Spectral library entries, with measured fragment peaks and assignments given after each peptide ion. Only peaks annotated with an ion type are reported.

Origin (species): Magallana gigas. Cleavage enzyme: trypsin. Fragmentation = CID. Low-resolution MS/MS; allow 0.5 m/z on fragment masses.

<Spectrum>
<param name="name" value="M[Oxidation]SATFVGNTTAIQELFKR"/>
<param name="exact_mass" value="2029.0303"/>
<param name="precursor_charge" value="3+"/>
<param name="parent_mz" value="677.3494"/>
<MZ>235.1 306.1 389.2 407.2 635.3 636.4 689.5 739.3 812.8 863.3 898.5 942.1</MZ>
<RelativeIntensity>728 641 346 351 1056 150 1427 3603 5173 9999 2065 538</RelativeIntensity>
<ion>"b2" "b3" "b4-H2O" "b4" "b6-H2O" "b6-H2O isotope" "y12^2+" "y13^2+" "y14^2+" "y15^2+" "y16^2+" "y17^2+"</ion>
</Spectrum>
Chance of being right: 99%

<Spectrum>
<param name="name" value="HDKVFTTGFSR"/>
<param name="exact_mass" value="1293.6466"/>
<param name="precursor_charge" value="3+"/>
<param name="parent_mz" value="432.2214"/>
<MZ>253.2 262.2 284.2 355.9 381.3 406.2 409.3 426.3 466.3 467.4 567.4 568.4 579.4 627.4 668.4 669.5 815.5</MZ>
<RelativeIntensity>974 787 713 7158 660 2956 3175 6469 9999 1225 8007 1742 2094 1414 2867 678 746</RelativeIntensity>
<ion>"b2" "y2" "y5^2+" "b6-H2O^2+" "b3" "b7-H2O^2+" "y3" "precursor-H2O^3+" "y4" "y4 isotope" "y5" "y5 isotope" "y10^2+" "b5" "y6" "y6 isotope" "y7"</ion>
</Spectrum>
Chance of being right: 99%